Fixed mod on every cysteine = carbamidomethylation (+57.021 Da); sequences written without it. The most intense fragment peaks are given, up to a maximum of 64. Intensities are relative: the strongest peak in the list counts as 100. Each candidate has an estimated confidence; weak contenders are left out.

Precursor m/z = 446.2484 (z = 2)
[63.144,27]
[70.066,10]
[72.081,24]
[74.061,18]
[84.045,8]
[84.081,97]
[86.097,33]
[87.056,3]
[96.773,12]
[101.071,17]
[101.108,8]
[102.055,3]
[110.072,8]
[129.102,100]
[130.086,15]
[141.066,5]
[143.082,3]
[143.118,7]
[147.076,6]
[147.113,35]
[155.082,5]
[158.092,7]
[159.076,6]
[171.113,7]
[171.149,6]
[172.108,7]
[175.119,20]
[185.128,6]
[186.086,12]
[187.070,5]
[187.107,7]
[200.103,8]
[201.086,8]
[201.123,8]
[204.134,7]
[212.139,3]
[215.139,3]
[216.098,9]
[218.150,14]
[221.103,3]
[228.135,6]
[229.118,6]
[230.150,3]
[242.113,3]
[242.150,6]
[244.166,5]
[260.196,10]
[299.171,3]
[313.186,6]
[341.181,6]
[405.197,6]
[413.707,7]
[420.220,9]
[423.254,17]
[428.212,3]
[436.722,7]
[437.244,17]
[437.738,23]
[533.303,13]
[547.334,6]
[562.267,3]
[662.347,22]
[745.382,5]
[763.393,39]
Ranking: {"KTEITGSR": "very strong"}
Error: +0.1 ppm; Bonds covered: 5 of 7; Specificity: one end was not made by the enzyme; Order not shown by the fragments: T5-S7
Labelled peaks:
T immonium: 74.061
E-H2O immonium: 84.045
K-NH3 immonium: 84.081
L/I immonium: 86.097
a1: 101.108
E immonium: 102.055
y1-NH3: 158.092
y1: 175.119
b2-H2O: 212.139
b2: 230.150
b3-H2O: 341.181
y4: 420.220
precursor-H2O++: 437.244
precursor-NH3++: 437.738
y5: 533.303
y6: 662.347
y7-H2O: 745.382
y7: 763.393

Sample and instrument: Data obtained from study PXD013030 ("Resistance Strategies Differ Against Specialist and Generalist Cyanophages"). Sample conditions: organism: Synechococcus; treatment: cyanophage infection. Protein cleavage by trypsin. Measured on Q Exactive (HCD).